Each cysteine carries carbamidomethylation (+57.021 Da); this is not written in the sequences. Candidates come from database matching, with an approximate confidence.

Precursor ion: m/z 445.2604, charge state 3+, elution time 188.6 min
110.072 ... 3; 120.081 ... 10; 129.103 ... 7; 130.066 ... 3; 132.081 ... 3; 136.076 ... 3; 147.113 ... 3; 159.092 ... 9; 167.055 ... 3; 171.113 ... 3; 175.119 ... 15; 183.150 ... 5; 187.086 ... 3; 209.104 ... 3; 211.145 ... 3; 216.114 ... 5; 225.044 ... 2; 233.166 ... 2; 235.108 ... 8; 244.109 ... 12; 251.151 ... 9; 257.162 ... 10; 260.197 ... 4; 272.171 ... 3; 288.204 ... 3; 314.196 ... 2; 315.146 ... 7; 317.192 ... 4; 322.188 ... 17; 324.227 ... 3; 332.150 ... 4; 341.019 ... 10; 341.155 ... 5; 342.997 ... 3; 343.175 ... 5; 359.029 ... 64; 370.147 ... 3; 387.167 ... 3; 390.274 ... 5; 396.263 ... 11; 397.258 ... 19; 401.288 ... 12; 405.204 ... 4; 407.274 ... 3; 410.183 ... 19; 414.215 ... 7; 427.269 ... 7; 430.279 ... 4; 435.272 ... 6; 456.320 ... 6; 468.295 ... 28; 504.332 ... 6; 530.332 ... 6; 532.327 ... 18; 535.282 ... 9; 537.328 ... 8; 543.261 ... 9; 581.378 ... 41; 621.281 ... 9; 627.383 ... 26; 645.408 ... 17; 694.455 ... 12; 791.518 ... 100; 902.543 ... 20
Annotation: [(791.518, "y7"), (581.378, "y5"), (468.295, "y4"), (902.543, "y8-H2O"), (397.258, "y3"), (532.327, "int PLLAH"), (322.188, "int LAH"), (645.408, "int PLLAHL"), (694.455, "y6"), (244.109, "int GW"), (396.263, "y7^2+"), (543.261, "b5"), (159.092, "immonium W"), (251.151, "int HL"), (414.215, "b4"), (129.103, "a2"), (315.146, "int GWA"), (435.272, "int LLAH"), (216.114, "int GW-CO"), (343.175, "b3"), (183.150, "int PL-CO"), (260.197, "y2"), (211.145, "int PL"), (324.227, "int PLL"), (110.072, "immonium H"), (387.167, "int WAE"), (209.104, "int AH"), (147.113, "y1")]
ID: VGWAEPLLAHLK (prob. 99%)
Mods: none | Chemical formula: C64H100N16O15 | Bond coverage: 9 of 11 | Taxon: Toxoplasma gondii | Residues whose order the peaks leave open: V1-W3

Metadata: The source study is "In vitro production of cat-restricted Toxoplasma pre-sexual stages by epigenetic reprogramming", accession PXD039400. Species in the dataset: Homo sapiens and Toxoplasma gondii RH. Recorded for this sample: strain: RH AP2XII-1 mAID / AP2XI-2 mAID; material: infected human foreskin fibroblast cells; genotype: AP2XII-1 and AP2XI-2 conditional double knockdown (auxin-inducible degron); treatment: indole-3-acetic acid (AP2 depletion); time: 48 h; medium: DMEM with 10% fetal bovine serum. The enzyme used for digestion was trypsin. Note that the instrument was Q Exactive HF.